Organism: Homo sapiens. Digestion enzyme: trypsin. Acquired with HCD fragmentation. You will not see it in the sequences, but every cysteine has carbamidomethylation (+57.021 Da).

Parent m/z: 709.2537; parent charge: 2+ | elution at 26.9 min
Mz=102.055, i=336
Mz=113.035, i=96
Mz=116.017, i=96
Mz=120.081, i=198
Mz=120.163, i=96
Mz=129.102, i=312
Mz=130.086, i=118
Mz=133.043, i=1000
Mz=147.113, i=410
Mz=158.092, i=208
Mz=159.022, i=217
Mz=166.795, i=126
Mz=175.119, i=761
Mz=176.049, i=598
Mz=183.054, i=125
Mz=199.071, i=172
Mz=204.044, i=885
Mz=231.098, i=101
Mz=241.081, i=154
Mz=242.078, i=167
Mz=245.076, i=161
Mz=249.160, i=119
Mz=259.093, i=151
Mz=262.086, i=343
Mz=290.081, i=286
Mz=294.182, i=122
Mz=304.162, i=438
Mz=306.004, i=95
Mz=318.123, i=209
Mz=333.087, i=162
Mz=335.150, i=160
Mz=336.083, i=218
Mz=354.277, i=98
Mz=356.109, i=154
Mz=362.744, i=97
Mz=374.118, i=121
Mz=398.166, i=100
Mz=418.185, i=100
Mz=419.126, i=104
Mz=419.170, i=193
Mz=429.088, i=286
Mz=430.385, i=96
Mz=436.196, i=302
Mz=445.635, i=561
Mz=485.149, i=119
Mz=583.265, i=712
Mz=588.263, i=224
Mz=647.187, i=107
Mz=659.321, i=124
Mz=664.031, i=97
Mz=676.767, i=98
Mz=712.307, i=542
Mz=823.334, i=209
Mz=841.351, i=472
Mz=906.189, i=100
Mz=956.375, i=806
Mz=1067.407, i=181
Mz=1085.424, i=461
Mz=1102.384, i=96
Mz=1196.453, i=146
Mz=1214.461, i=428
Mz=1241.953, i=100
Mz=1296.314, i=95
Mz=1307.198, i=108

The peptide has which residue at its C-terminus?
Arginine, symbol R.

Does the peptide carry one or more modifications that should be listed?
Yes. To be listed: carbamylation on the N-terminus.

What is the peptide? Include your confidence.
#1 (carb)-CEEDEEFTCR, probability 99%

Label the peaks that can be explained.
102.055 = immonium E | 120.081 = immonium F | 133.043 = immonium C(cam) | 158.092 = y1-NH3 | 175.119 = y1 | 176.049 = a1 | 204.044 = b1 | 231.098 = EE-CO internal | 241.081 = EE-H2O internal | 245.076 = ED internal | 259.093 = EE internal | 262.086 = TC internal | 318.123 = y2-NH3 | 333.087 = b2 | 335.150 = y2 | 356.109 = EED-H2O internal | 374.118 = EED internal | 418.185 = y3-H2O | 419.170 = y3-NH3 | 436.196 = y3 | 583.265 = y4 | 712.307 = y5 | 823.334 = y6-H2O | 841.351 = y6 | 956.375 = y7 | 1067.407 = y8-H2O | 1085.424 = y8 | 1196.453 = y9-H2O | 1214.461 = y9

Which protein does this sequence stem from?
Plasminogen (PLG, P00747), residues 53 to 62.

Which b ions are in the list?
b1 and b2.